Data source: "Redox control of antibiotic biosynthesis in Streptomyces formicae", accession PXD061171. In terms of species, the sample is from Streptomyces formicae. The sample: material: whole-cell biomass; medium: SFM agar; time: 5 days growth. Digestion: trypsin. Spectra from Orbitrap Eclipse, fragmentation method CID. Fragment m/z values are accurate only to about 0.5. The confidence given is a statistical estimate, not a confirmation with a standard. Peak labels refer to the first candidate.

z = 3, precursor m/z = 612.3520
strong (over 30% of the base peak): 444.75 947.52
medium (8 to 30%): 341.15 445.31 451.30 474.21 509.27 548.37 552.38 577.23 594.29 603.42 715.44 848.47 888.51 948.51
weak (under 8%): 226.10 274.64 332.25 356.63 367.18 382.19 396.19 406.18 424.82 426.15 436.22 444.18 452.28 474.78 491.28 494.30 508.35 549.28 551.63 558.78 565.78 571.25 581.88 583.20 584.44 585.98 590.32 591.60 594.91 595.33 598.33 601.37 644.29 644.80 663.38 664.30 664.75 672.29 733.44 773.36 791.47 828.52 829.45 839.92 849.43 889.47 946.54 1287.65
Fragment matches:
226.10,y1²⁺
274.64,y2²⁺
396.19,y4²⁺
424.82,b5²⁺
444.75,y5²⁺
451.30,y1
452.28,y1 M+1
474.21,b6²⁺
494.30,y6²⁺
548.37,y2
549.28,y2 M+1
601.37,y8²⁺
644.29,b9²⁺
663.38,y3
664.30,y3 M+1
715.44,y10²⁺ or b4-H2O
733.44,b4
773.36,y4-H2O
791.47,y4
848.47,b5
849.43,b5 M+1
888.51,y5
889.47,y5 M+1
947.52,b6
948.51,b6 M+1
1287.65,b9
Ranked matches:
#1 [+304.2071]-TDLVDVPQDPK[+304.2071] [99%]
Calculated monoisotopic mass: 1834.0333 Da
Explained intensity: 64%
Protein: HTH gntR-type domain-containing protein (KY5_2987, A0A291Q943)
Position in protein: 176-186
Species: Streptomyces formicae
Observed mass: 1834.034 Da
Residues the ladder does not order: T1-L3